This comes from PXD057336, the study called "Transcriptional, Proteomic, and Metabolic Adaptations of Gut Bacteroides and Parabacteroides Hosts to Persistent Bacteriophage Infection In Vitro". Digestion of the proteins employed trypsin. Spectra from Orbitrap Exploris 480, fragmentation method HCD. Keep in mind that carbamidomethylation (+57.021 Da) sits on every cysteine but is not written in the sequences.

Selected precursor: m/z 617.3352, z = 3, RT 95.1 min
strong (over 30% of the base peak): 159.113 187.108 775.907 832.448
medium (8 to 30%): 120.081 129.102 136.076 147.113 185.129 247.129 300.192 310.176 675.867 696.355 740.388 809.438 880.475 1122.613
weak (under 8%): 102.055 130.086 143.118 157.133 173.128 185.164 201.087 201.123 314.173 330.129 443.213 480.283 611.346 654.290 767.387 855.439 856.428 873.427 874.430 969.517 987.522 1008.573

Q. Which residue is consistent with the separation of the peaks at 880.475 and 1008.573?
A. The match is lysine (K): gap 128.098, residue mass 128.095.

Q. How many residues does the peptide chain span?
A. The peptide is 17 residues long.

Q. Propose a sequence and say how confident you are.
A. SVIAEEVNKALSEAVYK
Estimated confidence: firm

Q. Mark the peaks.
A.
imm(E)	102.055
y1-H2O	129.102
y1-NH3	130.086
imm(Y)	136.076
y1	147.113
int(IA-CO)	157.133
a2	159.113
int(LS-CO)	173.128
int(IA)	185.129
b2	187.108
int(AE)	201.087
int(LS)	201.123
b3	300.192
y2	310.176
int(IAE)	314.173
int(AEE)	330.129
int(IAEE)	443.213
y4	480.283
y11(2+)	611.346
y12(2+)	675.867
y6	696.355
y13(2+)	740.388
y14-NH3(2+)	767.387
y14(2+)	775.907
y7	809.438
y15(2+)	832.448
y8	880.475
y9	1008.573
y10	1122.613

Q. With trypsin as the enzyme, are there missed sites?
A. The peptide has 1, after K9.

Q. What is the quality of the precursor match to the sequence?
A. From the calculated m/z, 617.3350, an error of +0.3 ppm follows.

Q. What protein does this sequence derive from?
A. Trigger factor (tig, A0A414ZV32, Bacteroides intestinalis), residues 61 to 77 (not unique: other genes encoding it, 1).

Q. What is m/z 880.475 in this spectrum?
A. The peak at m/z 880.475 belongs to y8, i.e. the last 8 residues (ALSEAVYK), charge 1+.